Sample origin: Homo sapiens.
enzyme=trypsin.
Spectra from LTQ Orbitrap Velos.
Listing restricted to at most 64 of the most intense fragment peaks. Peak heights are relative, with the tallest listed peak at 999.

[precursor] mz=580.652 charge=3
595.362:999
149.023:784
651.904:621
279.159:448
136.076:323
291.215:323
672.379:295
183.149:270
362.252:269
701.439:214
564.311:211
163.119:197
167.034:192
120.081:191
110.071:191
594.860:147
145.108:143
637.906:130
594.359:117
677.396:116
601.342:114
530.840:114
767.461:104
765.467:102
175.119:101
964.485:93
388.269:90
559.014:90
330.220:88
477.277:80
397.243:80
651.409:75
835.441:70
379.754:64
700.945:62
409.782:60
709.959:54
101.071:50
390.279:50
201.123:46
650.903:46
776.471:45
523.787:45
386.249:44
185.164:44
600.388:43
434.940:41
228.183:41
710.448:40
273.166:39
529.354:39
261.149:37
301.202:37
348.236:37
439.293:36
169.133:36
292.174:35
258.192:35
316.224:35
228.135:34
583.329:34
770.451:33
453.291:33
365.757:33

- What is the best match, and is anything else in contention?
  [iTRAQ4plex]-QISQAYEVLSDAK[iTRAQ4plex] (99%)

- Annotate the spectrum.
  imm Q (101.071); imm Y (136.076); tag ion (145.108); b_1 (273.166); y_1 (291.215); y_2 (362.252); b_2 (386.249); y_3 (477.277); y_4 (564.311); b_4-H2O (583.329); b_4 (601.342); b_5 (672.379); y_5 (677.396); y_6 (776.471); b_6 (835.441); b_7 (964.485)

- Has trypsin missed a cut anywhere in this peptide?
  None present.